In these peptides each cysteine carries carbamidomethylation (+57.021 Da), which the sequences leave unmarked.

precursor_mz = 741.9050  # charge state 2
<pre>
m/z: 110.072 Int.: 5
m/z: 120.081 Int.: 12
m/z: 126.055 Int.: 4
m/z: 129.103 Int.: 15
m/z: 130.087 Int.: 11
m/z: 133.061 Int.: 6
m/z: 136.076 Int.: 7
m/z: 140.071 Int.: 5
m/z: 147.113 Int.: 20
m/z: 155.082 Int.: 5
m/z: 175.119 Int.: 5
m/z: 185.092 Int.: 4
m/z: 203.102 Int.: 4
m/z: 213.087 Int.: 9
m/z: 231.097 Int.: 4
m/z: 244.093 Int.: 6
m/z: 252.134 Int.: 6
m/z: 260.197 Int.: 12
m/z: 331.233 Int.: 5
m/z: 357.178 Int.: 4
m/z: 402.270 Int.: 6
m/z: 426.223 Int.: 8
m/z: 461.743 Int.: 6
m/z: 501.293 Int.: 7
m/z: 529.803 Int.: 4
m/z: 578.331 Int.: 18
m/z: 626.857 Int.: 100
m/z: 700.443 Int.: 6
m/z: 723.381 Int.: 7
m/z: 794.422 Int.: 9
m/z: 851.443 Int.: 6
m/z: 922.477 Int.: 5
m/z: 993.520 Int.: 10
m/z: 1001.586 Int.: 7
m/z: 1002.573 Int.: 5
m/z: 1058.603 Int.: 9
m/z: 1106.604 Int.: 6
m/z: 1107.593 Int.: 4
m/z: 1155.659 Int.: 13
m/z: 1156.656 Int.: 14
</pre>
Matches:
  ETPPGPGFGLQAALK	99%
Elemental formula: C68H107N17O20; Precursor mass error: +5.1 ppm; Intensity explained: 72%; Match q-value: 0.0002; Neutral mass: 1481.795 Da; Order not shown by the fragments: E1-T2, P6-F8, G9-Q11
What each peak is: [(120.08, "Imm-F"), (129.10, "y1-H2O"), (130.09, "y1-NH3"), (147.11, "y1"), (155.08, "int PG"), (203.10, "a2"), (213.09, "b2-H2O"), (231.10, "b2"), (252.13, "int PPG"), (260.20, "y2"), (331.23, "y3"), (402.27, "y4"), (501.29, "y10^2"), (529.80, "y11^2"), (578.33, "y12^2"), (626.86, "y13^2"), (700.44, "y7"), (1001.59, "y10"), (1058.60, "y11"), (1155.66, "y12"), (1156.66, "y12 13C")]

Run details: Protease for the digest: trypsin. Fragmentation by HCD.